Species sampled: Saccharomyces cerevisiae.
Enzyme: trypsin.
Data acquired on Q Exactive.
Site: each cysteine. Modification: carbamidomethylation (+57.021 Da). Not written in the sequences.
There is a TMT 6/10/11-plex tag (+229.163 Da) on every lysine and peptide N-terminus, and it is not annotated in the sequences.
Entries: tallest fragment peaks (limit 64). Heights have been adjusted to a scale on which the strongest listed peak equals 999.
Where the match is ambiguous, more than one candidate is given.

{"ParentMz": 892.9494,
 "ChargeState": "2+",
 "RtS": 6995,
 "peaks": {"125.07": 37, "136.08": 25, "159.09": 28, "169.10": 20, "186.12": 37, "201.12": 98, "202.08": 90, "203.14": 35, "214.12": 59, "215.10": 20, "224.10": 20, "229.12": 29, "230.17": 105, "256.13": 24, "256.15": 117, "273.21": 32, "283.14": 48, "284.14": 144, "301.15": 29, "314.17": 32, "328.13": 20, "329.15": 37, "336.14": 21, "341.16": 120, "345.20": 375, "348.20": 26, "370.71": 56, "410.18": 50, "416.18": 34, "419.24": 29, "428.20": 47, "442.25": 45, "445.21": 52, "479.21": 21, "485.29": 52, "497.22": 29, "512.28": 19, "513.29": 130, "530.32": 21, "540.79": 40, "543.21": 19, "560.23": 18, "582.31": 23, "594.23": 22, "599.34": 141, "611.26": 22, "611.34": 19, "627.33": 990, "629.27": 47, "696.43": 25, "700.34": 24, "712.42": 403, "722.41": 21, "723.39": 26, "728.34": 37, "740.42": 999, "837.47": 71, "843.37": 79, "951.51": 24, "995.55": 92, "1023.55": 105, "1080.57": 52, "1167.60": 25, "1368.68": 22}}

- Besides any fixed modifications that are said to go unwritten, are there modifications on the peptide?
  No, none to report.

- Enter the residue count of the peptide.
  15 residues long.

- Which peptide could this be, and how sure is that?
  DPANLPWGSSNVDIA
Certainty: secure

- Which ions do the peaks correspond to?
  203.14 y2, 345.20 b1, 442.25 b2, 513.29 b3, 627.33 b4, 740.42 b5, 837.47 b6, 1023.55 b7, 1080.57 b8, 1167.60 b9, 1368.68 b11, 722.41 b5-H2O, 723.39 b5-NH3, 485.29 a3, 599.34 a4, 712.42 a5, 995.55 a7, 169.10 PA internal, 186.12 NV-CO internal, 201.12 DI-CO internal, 202.08 SN internal, 214.12 NV internal, 215.10 VD internal, 229.12 DI internal, 256.15 PW-CO internal, 283.14 PAN internal, 284.14 PW internal, 301.15 SNV internal, 329.15 NVD internal, 341.16 PWG internal, 416.18 SNVD internal, 428.20 PWGS internal, 629.27 PWGSSN internal, 159.09 imm(W), 230.17 tag ion

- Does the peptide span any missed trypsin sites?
  No site was missed.

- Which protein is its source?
  Glyceraldehyde-3-phosphate dehydrogenase 3 (TDH3, P00359), residues 79 to 93.

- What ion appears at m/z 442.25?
  The peak at m/z 442.25 is the ion b2, which here means the first 2 residues (DP), charge 1+.